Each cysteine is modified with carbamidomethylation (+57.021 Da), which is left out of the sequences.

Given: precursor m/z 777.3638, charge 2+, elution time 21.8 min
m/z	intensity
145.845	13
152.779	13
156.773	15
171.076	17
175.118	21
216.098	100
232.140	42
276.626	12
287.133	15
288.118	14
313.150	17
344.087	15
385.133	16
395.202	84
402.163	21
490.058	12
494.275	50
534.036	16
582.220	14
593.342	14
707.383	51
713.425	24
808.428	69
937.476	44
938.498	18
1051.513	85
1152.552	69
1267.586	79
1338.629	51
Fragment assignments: 175.118 is y1, 216.098 is b2, 232.140 is y2, 287.133 is b3, 288.118 is ADT internal, 385.133 is b4-NH3, 395.202 is y3, 402.163 is b4, 494.275 is y4, 593.342 is y5, 707.383 is y6, 808.428 is y7, 937.476 is y8, 1051.513 is y9, 1152.552 is y10, 1267.586 is y11, 1338.629 is y12
Interpretation: TNADTNETNVVYGR [almost certain, 99%]
Modified residues: none | Formula: C63H100N20O26 | Theoretical neutral mass: 1552.7118 Da | Mass error: +0.8 ppm | Explained intensity: 82% | Cleavages seen: 12 of 13 | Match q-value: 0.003 | Measured neutral mass: 1552.713 Da | Peptide ends: one end was not made by the enzyme | Order not shown by the fragments: T1-N2

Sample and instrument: The proteins had been digested by trypsin. The instrument was Q Exactive HF, and the fragmentation method was HCD.